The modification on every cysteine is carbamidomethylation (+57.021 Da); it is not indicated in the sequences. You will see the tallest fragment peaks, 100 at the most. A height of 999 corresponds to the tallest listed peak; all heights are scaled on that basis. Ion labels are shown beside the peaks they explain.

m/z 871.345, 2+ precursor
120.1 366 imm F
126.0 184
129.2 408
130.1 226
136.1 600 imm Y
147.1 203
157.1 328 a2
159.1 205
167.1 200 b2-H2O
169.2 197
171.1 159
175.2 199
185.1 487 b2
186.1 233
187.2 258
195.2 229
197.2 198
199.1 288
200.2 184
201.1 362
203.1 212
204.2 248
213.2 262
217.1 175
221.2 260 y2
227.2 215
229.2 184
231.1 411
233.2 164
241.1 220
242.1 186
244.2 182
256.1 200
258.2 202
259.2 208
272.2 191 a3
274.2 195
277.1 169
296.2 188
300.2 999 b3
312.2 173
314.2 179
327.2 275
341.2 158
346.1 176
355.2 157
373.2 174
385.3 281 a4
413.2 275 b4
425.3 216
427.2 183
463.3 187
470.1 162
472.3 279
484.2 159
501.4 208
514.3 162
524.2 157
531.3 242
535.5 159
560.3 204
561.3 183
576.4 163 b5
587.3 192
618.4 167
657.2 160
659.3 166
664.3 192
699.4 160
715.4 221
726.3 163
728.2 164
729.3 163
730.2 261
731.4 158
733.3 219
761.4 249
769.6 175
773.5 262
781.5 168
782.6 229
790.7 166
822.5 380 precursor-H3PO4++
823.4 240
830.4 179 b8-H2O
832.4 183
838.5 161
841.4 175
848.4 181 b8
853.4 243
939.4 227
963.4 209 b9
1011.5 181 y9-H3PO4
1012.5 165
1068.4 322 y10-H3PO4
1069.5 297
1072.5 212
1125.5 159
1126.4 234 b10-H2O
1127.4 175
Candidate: LADLYGSKDT[+79.9663]FDDDS (favoured, 75%); LADLYGS[+79.9663]KDTFDDDS (outside chance, 20%); LADLYGSKDTFDDDS[+79.9663] (outside chance, 5%)
From protein: Cadherin-11 (CDH11, P55287); Protein positions: 782-796

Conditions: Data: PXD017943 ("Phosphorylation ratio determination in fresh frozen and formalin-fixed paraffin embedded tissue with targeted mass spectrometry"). The sample was prepared from Homo sapiens. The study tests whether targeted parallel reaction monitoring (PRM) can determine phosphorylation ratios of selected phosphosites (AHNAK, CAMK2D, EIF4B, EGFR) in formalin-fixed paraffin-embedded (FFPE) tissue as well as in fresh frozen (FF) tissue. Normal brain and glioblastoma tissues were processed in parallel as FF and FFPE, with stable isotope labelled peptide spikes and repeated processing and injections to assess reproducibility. Sample details: material: fresh frozen brain tissue; clinical group: normal brain. These spectra were measured on Orbitrap Fusion Lumos. Fragment tolerance: 0.5 m/z.